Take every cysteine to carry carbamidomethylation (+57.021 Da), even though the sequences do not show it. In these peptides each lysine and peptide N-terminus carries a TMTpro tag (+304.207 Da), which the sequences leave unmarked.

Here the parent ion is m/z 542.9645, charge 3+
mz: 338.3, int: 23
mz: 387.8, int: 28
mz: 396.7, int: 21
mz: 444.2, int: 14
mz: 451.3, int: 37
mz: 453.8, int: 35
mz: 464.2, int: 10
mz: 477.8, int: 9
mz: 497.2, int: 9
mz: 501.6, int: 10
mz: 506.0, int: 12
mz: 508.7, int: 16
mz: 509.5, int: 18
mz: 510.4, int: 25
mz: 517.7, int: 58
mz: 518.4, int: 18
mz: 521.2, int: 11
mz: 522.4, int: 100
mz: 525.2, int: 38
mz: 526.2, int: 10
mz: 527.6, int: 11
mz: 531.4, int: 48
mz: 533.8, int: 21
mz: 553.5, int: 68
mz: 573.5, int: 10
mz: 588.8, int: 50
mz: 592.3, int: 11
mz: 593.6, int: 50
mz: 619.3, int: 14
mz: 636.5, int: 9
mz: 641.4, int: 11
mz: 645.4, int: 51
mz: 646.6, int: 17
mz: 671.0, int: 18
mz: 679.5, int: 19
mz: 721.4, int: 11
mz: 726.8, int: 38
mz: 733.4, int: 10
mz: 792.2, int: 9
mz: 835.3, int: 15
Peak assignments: {"338.3": "y2", "451.3": "y3", "522.4": "y4", "593.6": "y5", "721.4": "y6", "679.5": "b4", "453.8": "b6^2", "553.5": "b8^2", "588.8": "b9^2", "645.4": "b10^2", "726.8": "b11^2", "636.5": "b10-H2O^2"}
Proposed peptide: DATSLNQAALYR (0.99)
Elemental formula: C64[13C]7H116N18[15N]2O23
Monoisotopic mass: 1625.8698 Da
Bonds covered: 7 of 11
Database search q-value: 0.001
Source protein: Peroxisomal multifunctional enzyme type 2 (Hsd17b4, P51660)

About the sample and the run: The specimen is from Mus musculus. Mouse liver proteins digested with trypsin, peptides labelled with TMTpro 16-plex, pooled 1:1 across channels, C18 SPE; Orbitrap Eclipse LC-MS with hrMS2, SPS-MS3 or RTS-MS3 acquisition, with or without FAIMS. The peptides result from digestion with trypsin. MS2 spectra: CID, acquired on Orbitrap Eclipse. The fragment scans are low resolution (about ±0.5 m/z).